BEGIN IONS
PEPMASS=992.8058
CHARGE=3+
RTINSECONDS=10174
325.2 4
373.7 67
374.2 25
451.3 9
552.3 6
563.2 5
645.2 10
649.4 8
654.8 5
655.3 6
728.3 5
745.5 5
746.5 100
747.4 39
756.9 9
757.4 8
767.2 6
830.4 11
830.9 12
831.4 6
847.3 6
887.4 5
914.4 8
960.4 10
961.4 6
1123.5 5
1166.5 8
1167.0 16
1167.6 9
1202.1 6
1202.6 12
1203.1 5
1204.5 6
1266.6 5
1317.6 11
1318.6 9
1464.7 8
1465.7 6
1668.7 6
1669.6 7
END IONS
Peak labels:
ion	m/z
y1 +K[+304.2071]	451.3
y2 +T	552.3
y3 +P	649.4
y3^2	325.2
y4 +P	746.5
y4^2	373.7
y9^2	654.8
y11^2 +GF	756.9
y12^2 +F	830.9
y13^2 +I	887.4
y17^2	1123.5
y18^2 +S	1167.0
y19^2 +A	1202.6
b7	645.2
b9 +SD	847.3
b10 +I	960.4
b12 +DE	1204.5
b13 +I	1317.6
b14 +F	1464.7
b16 +GF	1668.7
y6-18	914.4
y4 13C	747.4
b10 13C	961.4
b13 13C	1318.6
b14 13C	1465.7
b16 13C	1669.6
Assignment: [+42.0106]-ASTGSQASDIDEIFGFFNDGEPPTK[+304.2071]
Confidence: 99%
Elemental formula: C125[13C]7H195N29[15N]2O47 | Calculated monoisotopic mass: 2975.3997 Da | Mass error: -1.4 ppm | Cleavages seen: 13 of 24 | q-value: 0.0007 | From protein: Protein FAM118B (FAM118B, Q9BPY3) | Residues: 2-26 | Stretches of unproven order: A1-Q6, D11-E12, G15-F16, F17-E21

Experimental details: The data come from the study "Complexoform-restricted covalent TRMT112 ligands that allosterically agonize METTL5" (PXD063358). Species sampled: Homo sapiens. Sample conditions: strain: Ramos; material: cells; extract: streptavidin enrichment of probe-labelled proteins (protein-directed ABPP); method: TMT multiplex, MS3, Orbitrap; multiplexed conditions: DMSO or competitors FWG-1A, FWG-1B, FWG-2A, FWG-2B (50 µM, 3 h) followed by alkyne probes FWG-3A, FWG-3B, FWG-4A, FWG-4B (10 µM, 1 h); fraction: 06. Proteins were proteolysed with trypsin. The technique used to fragment the peptides was CID. Low-resolution MS/MS; allow 0.5 m/z on fragment masses.